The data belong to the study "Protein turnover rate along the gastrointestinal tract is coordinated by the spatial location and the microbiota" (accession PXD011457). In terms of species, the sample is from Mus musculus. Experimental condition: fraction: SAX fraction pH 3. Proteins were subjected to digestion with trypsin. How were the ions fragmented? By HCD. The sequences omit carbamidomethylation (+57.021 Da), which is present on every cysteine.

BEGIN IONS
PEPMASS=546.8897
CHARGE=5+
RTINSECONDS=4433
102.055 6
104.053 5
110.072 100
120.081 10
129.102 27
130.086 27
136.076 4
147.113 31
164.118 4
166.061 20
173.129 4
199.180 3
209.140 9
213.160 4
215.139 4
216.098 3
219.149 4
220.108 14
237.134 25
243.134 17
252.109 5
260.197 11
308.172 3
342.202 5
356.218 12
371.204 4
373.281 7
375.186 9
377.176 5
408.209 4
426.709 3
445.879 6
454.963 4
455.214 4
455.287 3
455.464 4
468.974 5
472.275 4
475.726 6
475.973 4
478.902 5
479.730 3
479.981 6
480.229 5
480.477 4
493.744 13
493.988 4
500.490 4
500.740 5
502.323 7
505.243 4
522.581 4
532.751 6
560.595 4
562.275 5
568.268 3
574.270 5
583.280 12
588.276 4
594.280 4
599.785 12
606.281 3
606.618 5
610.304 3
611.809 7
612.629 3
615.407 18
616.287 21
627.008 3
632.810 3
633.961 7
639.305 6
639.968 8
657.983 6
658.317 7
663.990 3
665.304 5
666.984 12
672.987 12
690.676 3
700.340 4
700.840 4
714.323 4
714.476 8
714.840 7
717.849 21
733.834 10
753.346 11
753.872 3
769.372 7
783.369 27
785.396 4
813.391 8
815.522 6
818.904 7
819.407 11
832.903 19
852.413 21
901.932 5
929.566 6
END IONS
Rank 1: VHAIRCDVRDPDMVHNTVLELIK (very high)
Modified residues: only the fixed ones
Molecular formula: C117H196N36O35S2
Calculated mass: 2729.4105 Da
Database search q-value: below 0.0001
Protein: 2,4-dienoyl-CoA reductase [(3E)-enoyl-CoA-producing], mitochondrial (Decr1, Q9CQ62)
Position in protein: 111-133
Species: Mus musculus
Observed mass: 2729.412 Da
Residues the ladder does not order: V1-H2, I4-D7, V8-D10, P11-D12
Peak identities: 147.113 (y1), 260.197 (y2), 373.281 (y3), 502.323 (y4), 615.407 (y5), 714.476 (y6), 815.522 (y7), 929.566 (y8), 627.008 (y16+++), 237.134 (b2), 308.172 (b3), 852.413 (b7), 426.709 (b7++), 611.809 (b10++), 408.209 (b10+++), 717.849 (b12++), 478.902 (b12+++), 783.369 (b13++), 522.581 (b13+++), 832.903 (b14++), 639.305 (b16+++), 672.987 (b17+++), 129.102 (y1-H2O), 130.086 (y1-NH3), 209.140 (a2), 213.160 (internal VL), 215.139 (internal LE-CO), 216.098 (internal NT), 243.134 (internal LE), 252.109 (internal HN), 342.202 (internal VLE), 356.218 (internal LEL), 371.204 (internal DVR), 455.287 (internal VLEL), 102.055 (imm E), 104.053 (imm M), 110.072 (imm H)